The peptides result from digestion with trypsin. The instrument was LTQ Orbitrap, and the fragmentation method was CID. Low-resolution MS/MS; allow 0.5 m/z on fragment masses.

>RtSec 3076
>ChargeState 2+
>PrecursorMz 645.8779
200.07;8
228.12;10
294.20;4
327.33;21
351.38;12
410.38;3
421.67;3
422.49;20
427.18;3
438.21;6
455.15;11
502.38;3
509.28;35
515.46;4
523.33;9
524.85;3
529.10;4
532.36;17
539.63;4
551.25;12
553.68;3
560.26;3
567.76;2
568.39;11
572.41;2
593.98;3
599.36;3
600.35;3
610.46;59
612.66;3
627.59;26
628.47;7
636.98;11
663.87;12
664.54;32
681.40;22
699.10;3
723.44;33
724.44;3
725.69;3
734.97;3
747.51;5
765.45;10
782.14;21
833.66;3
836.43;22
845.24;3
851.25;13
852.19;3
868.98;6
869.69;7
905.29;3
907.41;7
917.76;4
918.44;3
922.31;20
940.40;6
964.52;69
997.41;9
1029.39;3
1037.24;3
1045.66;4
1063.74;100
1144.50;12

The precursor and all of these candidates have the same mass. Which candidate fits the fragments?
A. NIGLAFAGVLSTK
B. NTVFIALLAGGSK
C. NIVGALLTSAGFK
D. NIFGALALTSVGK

Answer: C

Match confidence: very high
Fragment matches: 1063.74 is y11, 964.52 is y10, 610.46 is y6, 509.28 is y5, 723.44 is y7, 681.40 is b7, 836.43 is y8, 327.33 is b3, 422.49 is y4, 532.36 is y11++, 551.25 is b6-NH3, 1144.50 is b12, 351.38 is y3, 636.98 is precursor-H2O++, 568.39 is b6, 455.15 is b5, 228.12 is b2, 765.45 is b8-NH3, 997.41 is b11, 523.33 is y11-H2O++, 200.07 is a2, 869.69 is b9, 907.41 is y9, 940.40 is b10, 438.21 is b5-NH3, 294.20 is y2, 1045.66 is y11-H2O, 427.18 is a5, 724.44 is y7 13C